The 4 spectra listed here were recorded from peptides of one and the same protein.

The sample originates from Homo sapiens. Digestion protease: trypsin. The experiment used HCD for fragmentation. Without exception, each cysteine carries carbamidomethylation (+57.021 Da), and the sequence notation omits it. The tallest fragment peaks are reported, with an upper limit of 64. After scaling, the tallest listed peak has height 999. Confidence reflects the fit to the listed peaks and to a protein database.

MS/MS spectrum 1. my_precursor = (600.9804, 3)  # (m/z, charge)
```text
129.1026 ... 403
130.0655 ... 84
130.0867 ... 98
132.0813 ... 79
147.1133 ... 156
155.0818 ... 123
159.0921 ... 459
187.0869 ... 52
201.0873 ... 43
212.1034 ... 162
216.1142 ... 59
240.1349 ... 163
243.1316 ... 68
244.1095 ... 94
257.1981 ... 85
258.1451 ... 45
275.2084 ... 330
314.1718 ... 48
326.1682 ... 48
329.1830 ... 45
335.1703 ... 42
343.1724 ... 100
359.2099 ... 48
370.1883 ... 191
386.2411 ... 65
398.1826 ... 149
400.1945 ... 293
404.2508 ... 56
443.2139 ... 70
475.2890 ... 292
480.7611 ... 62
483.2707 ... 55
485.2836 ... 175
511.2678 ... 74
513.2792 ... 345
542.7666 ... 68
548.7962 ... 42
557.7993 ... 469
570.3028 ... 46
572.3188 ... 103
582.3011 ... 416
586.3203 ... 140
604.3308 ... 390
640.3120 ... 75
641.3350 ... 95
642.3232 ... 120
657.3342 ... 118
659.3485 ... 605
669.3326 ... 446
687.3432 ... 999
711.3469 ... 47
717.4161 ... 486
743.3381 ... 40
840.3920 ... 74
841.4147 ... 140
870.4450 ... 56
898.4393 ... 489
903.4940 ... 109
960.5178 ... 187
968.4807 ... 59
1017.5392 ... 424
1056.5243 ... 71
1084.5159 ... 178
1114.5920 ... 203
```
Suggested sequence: RGEGLSSPGGWLEAEKK [0.99]
Explained peaks:
mz,ion
129.1026,y1-H2O
130.0867,y1-NH3
147.1133,y1
155.0818,int. PG
159.0921,immonium W
201.0873,int. EA
212.1034,int. PGG
216.1142,int. GW-CO
240.1349,int. EK-H2O
244.1095,int. GW
257.1981,y2-H2O
258.1451,int. EK
275.2084,y2
314.1718,int. LEA
329.1830,int. AEK
335.1703,b7-H2O 2+
343.1724,b3
359.2099,y6 2+
386.2411,y3-H2O
398.1826,int. PGGW
400.1945,b4
404.2508,y3
443.2139,int. LEAE
475.2890,y4
480.7611,y8 2+
485.2836,a5
511.2678,int. PGGWL
513.2792,b5
542.7666,b11 2+
548.7962,y10-H2O 2+
557.7993,y10 2+
582.3011,b6-H2O
586.3203,y5-H2O
604.3308,y5
640.3120,int. PGGWLE
659.3485,a7
669.3326,b7-H2O
687.3432,b7
717.4161,y6
841.4147,b9
870.4450,a10
898.4393,b10
903.4940,y7
960.5178,y8
1017.5392,y9
1056.5243,a11
1084.5159,b11
1114.5920,y10

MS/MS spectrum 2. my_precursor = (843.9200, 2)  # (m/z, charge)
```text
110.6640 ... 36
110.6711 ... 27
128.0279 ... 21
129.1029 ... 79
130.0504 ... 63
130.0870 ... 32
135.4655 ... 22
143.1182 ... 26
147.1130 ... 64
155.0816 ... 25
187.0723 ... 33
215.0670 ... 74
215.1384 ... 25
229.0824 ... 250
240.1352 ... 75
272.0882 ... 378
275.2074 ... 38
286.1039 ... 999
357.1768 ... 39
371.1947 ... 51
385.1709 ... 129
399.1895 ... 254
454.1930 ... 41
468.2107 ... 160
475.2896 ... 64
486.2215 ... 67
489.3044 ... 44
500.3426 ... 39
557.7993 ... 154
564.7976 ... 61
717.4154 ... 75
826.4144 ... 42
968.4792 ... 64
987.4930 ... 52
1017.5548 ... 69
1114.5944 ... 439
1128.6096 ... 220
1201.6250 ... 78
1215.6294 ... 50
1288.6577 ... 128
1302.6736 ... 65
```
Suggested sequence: [Acetyl]-GEGLSSPGGWLEAEKK [0.99]
Explained peaks:
mz,ion
129.1029,y1-H2O
130.0870,y1-NH3
147.1130,y1
155.0816,int. PG
187.0723,int. EG
229.0824,b2
275.2074,y2
286.1039,b3
371.1947,a4
399.1895,b4
468.2107,b5-H2O
475.2896,y4
486.2215,b5
557.7993,y10 2+
717.4154,y6
1114.5944,y10
1201.6250,y11
1288.6577,y12

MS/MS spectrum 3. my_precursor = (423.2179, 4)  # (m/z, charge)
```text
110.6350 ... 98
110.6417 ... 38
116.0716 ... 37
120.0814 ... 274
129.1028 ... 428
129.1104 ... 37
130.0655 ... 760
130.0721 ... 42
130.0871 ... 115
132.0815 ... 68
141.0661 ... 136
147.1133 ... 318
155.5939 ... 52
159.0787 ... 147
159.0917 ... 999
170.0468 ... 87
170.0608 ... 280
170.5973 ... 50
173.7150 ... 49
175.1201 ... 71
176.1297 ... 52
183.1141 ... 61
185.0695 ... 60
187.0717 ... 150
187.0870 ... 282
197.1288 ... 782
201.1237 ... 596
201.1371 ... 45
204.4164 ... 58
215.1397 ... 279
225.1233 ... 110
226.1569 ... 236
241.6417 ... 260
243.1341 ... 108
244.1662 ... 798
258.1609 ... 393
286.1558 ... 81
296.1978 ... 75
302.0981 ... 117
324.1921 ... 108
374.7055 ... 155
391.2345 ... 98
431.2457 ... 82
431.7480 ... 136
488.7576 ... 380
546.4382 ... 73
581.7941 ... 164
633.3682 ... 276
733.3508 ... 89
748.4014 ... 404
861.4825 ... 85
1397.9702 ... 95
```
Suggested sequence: ELVWGEDLDKNFPK [0.99]
Explained peaks:
mz,ion
120.0814,immonium F
129.1028,y1-H2O
130.0871,y1-NH3
147.1133,y1
159.0917,immonium W
187.0717,int. GE
215.1397,a2
225.1233,b2-H2O
226.1569,y2-H2O
243.1341,b2
244.1662,y2
258.1609,int. VW-CO
286.1558,int. VW
302.0981,int. GED
324.1921,b3-H2O
374.7055,y6 2+
391.2345,y3
431.2457,y7 2+
488.7576,y8 2+
581.7941,y10 2+
633.3682,y5
748.4014,y6
861.4825,y7

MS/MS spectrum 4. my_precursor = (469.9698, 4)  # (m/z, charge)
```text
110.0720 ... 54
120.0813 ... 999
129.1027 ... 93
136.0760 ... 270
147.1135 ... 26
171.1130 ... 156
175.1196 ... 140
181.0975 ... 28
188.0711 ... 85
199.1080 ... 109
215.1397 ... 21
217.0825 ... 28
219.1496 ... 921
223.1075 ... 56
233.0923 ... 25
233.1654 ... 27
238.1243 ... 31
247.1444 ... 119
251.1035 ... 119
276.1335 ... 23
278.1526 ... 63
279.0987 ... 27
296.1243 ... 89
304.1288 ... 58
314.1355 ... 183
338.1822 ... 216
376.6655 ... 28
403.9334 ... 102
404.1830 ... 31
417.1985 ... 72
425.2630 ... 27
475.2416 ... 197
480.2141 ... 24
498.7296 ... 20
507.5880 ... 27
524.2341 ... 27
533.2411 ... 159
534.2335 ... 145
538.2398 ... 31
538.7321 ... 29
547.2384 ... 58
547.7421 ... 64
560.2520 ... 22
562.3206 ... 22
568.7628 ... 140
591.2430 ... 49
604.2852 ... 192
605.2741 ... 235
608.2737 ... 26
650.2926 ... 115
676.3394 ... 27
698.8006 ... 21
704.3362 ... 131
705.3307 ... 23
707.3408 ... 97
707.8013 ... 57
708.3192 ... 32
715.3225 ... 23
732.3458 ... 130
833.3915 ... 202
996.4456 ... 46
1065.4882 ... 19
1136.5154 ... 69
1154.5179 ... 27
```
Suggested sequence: FVPTDYASYTQEHYR [0.99]
Explained peaks:
mz,ion
110.0720,immonium H
120.0813,immonium F
136.0760,immonium Y
171.1130,int. PT-CO
175.1196,y1
181.0975,int. PT-H2O
199.1080,int. PT
217.0825,int. TD
219.1496,a2
223.1075,int. SY-CO
233.0923,int. SY-H2O
238.1243,y3 2+
247.1444,b2
251.1035,int. SY
279.0987,int. DY
296.1243,int. PTD-H2O
314.1355,int. PTD
338.1822,y2
417.1985,y6 2+
475.2416,y3
498.7296,y7 2+
533.2411,y8-H2O 2+
568.7628,y9-H2O 2+
604.2852,y4
650.2926,y10-H2O 2+
705.3307,b6-H2O
707.8013,y11-H2O 2+
715.3225,y5-NH3
732.3458,y5
833.3915,y6
996.4456,y7
1136.5154,y9-H2O
1154.5179,y9

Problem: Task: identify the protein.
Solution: Protein-lysine methyltransferase METTL21C (METTL21C, Q5VZV1).

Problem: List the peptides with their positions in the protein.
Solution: RGEGLSSPGGWLEAEKK (14-30), GEGLSSPGGWLEAEKK (15-30), FVPTDYASYTQEHYR (58-72), ELVWGEDLDKNFPK (169-182).

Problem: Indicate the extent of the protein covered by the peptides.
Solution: In residues: 46 of 264, or 17%.